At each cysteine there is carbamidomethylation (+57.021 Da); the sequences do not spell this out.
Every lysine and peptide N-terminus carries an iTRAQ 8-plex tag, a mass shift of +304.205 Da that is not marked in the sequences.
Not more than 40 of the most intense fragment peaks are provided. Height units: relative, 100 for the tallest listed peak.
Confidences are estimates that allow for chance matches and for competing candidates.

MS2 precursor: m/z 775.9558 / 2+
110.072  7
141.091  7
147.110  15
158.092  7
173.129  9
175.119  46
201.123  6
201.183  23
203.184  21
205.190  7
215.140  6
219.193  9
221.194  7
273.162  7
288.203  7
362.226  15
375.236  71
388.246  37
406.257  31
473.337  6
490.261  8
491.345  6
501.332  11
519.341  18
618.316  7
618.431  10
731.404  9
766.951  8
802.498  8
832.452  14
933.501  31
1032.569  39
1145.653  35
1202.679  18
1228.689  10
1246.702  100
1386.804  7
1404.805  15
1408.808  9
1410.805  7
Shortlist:
* TIVTTLQDSIR 99%
Modifications: only the fixed ones; Elemental formula: C60[13C]7H119N18[15N]O22; Matched intensity: 53%; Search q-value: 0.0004; Protein match: Thrombospondin-1 (THBS1, A0A452F1G2); Position in protein: 337-347; Species: Capra hircus; Residues the ladder does not order: none
Annotation:
110.072  7 (?)
141.091  7 (?)
147.110  15 (?)
158.092  7 (y1-NH3)
173.129  9 (internal VT-CO)
175.119  46 (y1)
201.123  6 (internal VT)
201.183  23 (?)
203.184  21 (?)
205.190  7 (?)
215.140  6 (internal TL)
219.193  9 (?)
221.194  7 (?)
273.162  7 (?)
288.203  7 (y2)
362.226  15 (?)
375.236  71 (y3)
388.246  37 (?)
406.257  31 (b1)
473.337  6 (?)
490.261  8 (y4)
491.345  6 (a2)
501.332  11 (b2-H2O)
519.341  18 (b2)
618.316  7 (y5)
618.431  10 (?)
731.404  9 (y6)
766.951  8 (p-H2O^2)
802.498  8 (b5-H2O)
832.452  14 (y7)
933.501  31 (y8)
1032.569  39 (y9)
1145.653  35 (y10)
1202.679  18 (?)
1228.689  10 (?)
1246.702  100 (?)
1386.804  7 (?)
1404.805  15 (?)
1408.808  9 (?)
1410.805  7 (?)

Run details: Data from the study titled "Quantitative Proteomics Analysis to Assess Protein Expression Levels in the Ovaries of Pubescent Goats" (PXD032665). The analysed material came from Capra hircus. Experimental condition: strain: Anhui white goat; material: ovary; itraq mix: prepubertal and pubertal ovaries. The protease used was trypsin. Mass spectrometer: Q Exactive HF.